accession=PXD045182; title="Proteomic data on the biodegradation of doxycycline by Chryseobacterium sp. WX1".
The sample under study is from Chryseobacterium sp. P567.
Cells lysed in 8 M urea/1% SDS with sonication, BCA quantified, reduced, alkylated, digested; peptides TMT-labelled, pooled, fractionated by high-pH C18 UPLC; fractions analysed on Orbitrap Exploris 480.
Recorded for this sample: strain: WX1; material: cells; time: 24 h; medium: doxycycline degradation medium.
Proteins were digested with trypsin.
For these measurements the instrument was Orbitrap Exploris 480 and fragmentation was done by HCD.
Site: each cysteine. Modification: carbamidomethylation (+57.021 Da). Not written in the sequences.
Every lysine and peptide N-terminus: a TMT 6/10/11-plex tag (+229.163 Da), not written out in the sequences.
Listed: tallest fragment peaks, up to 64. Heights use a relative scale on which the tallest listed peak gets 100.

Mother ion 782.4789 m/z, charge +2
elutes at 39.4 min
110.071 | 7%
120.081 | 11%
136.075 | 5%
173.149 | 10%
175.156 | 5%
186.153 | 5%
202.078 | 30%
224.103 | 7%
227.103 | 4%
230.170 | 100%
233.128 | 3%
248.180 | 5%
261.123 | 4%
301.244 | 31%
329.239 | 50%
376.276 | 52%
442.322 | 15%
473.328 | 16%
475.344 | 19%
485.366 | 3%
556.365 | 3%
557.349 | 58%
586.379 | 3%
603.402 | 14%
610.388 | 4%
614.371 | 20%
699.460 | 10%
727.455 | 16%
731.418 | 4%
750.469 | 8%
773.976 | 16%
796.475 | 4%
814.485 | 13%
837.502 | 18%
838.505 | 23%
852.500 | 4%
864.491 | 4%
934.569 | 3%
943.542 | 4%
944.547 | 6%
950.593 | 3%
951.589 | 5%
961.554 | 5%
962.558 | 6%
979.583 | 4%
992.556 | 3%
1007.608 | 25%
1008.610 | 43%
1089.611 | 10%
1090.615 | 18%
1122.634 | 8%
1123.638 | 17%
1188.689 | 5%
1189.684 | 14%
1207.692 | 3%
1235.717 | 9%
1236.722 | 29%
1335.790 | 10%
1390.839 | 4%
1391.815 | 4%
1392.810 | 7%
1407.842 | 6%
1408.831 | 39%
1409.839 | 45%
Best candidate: VLDGISFQVK
Confidence: confident
Monoisotopic mass: 1562.9438 Da | Precursor error: -0.3 ppm | Matched intensity: 55% | Bonds covered: 9 of 9 | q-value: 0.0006 | Protein match: ATP-binding cassette domain-containing protein (EU348_21820, A0A411DTJ7) | Observed mass: 1562.943 Da | Residues the ladder does not order: none
Ions assigned:
110.071 | 7% [unassigned]
120.081 | 11% [imm. F]
136.075 | 5% [unassigned]
173.149 | 10% [unassigned]
175.156 | 5% [unassigned]
186.153 | 5% [unassigned]
202.078 | 30% [unassigned]
224.103 | 7% [unassigned]
227.103 | 4% [unassigned]
230.170 | 100% [cleaved tag]
233.128 | 3% [unassigned]
248.180 | 5% [unassigned]
261.123 | 4% [unassigned]
301.244 | 31% [a1]
329.239 | 50% [b1]
376.276 | 52% [y1]
442.322 | 15% [b2]
473.328 | 16% [unassigned]
475.344 | 19% [y2]
485.366 | 3% [unassigned]
556.365 | 3% [unassigned]
557.349 | 58% [b3]
586.379 | 3% [y3-NH3]
603.402 | 14% [y3]
610.388 | 4% [unassigned]
614.371 | 20% [b4]
699.460 | 10% [a5]
727.455 | 16% [b5]
731.418 | 4% [unassigned]
750.469 | 8% [y4]
773.976 | 16% [unassigned]
796.475 | 4% [b6-H2O]
814.485 | 13% [b6]
837.502 | 18% [y5]
838.505 | 23% [unassigned]
852.500 | 4% [unassigned]
864.491 | 4% [unassigned]
934.569 | 3% [unassigned]
943.542 | 4% [b7-H2O]
944.547 | 6% [unassigned]
950.593 | 3% [y6]
951.589 | 5% [unassigned]
961.554 | 5% [b7]
962.558 | 6% [b7 isotope]
979.583 | 4% [unassigned]
992.556 | 3% [unassigned]
1007.608 | 25% [y7]
1008.610 | 43% [unassigned]
1089.611 | 10% [b8]
1090.615 | 18% [unassigned]
1122.634 | 8% [y8]
1123.638 | 17% [unassigned]
1188.689 | 5% [b9]
1189.684 | 14% [unassigned]
1207.692 | 3% [unassigned]
1235.717 | 9% [y9]
1236.722 | 29% [unassigned]
1335.790 | 10% [unassigned]
1390.839 | 4% [unassigned]
1391.815 | 4% [unassigned]
1392.810 | 7% [unassigned]
1407.842 | 6% [unassigned]
1408.831 | 39% [unassigned]
1409.839 | 45% [unassigned]